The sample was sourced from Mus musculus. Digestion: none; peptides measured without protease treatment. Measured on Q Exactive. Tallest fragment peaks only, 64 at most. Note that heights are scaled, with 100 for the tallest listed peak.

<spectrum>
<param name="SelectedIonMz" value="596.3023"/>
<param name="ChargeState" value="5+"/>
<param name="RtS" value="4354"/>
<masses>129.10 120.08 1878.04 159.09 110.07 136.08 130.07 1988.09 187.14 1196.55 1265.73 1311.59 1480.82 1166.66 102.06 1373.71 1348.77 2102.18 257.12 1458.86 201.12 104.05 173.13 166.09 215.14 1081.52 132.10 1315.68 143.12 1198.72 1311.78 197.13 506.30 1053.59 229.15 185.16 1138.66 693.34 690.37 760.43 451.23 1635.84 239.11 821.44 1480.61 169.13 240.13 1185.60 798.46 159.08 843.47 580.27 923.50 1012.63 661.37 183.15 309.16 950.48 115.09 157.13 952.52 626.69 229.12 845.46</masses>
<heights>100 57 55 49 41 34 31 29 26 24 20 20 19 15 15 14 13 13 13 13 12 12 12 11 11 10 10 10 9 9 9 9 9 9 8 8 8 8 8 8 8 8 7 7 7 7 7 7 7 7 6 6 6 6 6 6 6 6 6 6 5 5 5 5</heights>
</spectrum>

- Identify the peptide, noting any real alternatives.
  TLKYPIEHGIITNWDDMEKIWHHT
Match confidence: fairly high, 90%

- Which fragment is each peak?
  {"y2": 257.12, "y4": 580.27, "y5": 693.34, "y6": 821.44, "y7": 950.48, "y8": 1081.52, "y9": 1196.55, "y10": 1311.59, "b2": 215.14, "b4": 506.30, "b7": 845.46, "b11": 1265.73, "b13": 1480.82, "y1-H2O": 102.06, "y2-H2O": 239.11, "y11-NH3": 1480.61, "b2-H2O": 197.13, "b12-H2O": 1348.77, "a2": 187.14, "immonium M": 104.05, "immonium H": 110.07, "immonium Y": 136.08, "immonium W": 159.09}